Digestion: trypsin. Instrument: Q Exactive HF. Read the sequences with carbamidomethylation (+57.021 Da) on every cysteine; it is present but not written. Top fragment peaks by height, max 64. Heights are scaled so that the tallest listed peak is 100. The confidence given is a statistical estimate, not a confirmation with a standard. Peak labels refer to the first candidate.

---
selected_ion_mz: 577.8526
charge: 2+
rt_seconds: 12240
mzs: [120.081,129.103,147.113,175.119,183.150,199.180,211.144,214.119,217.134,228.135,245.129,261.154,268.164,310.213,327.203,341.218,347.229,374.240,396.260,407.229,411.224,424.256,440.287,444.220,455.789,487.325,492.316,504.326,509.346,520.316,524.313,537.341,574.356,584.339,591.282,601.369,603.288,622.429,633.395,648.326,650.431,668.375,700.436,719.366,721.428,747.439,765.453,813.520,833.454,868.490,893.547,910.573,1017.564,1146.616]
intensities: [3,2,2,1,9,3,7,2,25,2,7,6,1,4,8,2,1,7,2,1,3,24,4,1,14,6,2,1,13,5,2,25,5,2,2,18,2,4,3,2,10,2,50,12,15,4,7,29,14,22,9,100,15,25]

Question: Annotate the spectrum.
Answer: 120.081 immonium F; 129.103 y1-H2O; 147.113 y1; 183.150 int(PI-CO); 211.144 int(PI); 214.119 int(VN); 217.134 a2; 228.135 int(NI); 245.129 b2; 261.154 y2; 310.213 int(PIV); 327.203 int(IVN); 341.218 int(NIL); 374.240 y3; 424.256 int(PIVN); 440.287 int(IVNI); 455.789 y8(2+); 487.325 y4; 537.341 int(PIVNI); 584.339 y5-NH3; 601.369 y5; 668.375 b6; 700.436 y6; 813.520 y7; 893.547 y8-NH3; 910.573 y8

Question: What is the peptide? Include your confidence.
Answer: PFPIVNILNK
Reliability: high

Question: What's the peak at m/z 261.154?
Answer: Ion y2 is the peak at m/z 261.154: the last 2 residues (NK), charge 1+.

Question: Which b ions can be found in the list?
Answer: b2 and b6.